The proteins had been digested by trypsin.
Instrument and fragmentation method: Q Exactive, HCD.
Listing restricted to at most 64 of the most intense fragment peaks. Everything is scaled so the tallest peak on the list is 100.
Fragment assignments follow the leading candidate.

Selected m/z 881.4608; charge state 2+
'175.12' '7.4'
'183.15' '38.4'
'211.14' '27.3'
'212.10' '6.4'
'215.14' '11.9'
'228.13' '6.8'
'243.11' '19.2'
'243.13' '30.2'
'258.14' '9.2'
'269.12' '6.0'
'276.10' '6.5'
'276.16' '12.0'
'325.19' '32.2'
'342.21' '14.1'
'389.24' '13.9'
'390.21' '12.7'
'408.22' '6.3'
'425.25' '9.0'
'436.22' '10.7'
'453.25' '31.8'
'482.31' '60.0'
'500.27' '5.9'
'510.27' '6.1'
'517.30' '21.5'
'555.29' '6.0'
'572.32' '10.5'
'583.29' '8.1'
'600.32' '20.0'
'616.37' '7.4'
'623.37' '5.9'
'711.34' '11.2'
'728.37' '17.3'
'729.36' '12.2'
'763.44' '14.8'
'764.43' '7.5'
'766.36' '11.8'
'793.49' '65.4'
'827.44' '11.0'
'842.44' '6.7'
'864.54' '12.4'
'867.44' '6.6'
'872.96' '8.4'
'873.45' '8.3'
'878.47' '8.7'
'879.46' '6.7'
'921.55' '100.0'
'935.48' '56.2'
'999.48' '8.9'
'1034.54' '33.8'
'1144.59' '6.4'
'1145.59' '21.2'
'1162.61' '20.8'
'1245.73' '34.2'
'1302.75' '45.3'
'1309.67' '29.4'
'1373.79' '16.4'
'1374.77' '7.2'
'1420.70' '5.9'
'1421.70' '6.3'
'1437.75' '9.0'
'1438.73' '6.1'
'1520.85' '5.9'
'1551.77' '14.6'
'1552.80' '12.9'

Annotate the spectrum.
935.48,y(8)
183.15,a(2)
1034.54,y(9)
325.19,b(3)
453.25,b(4)
243.13,int(LE)
1309.67,y(11)
211.14,b(2)
517.30,y(4)
1145.59,y(10)-NH3
1162.61,y(10)
600.32,b(5)
243.11,int(NQ)
728.37,b(6)
763.44,y(6)
1551.77,y(13)
389.24,y(3)
276.16,y(2)
215.14,int(LE-CO)
711.34,b(6)-NH3
827.44,b(7)
436.22,b(4)-NH3
572.32,a(5)
258.14,y(2)-H2O
1437.75,y(12)
425.25,a(4)
999.48,b(9)
878.47,y(7)
872.96,parent-NH3++
583.29,b(5)-NH3
616.37,y(5)
228.13,int(LN)
867.44,b(8)-NH3
1144.59,y(10)-H2O
1421.70,y(12)-NH3 M+1
1420.70,y(12)-NH3
500.27,y(4)-NH3

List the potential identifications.
1) PLNQFQVGDFVQLEK, 99%

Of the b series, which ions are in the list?
b2, b3, b4, b5, b6, b7 and b9.

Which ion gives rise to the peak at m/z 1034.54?
m/z 1034.54 corresponds to y(9), i.e. the last 9 residues (VGDFVQLEK), charge 1+.

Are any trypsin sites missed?
Zero.

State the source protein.
Small ribosomal subunit protein uS17c (LOC104227633, A0A1U7WLQ4, Nicotiana sylvestris), residues 102 to 116 (other genes whose proteins hold it: 1).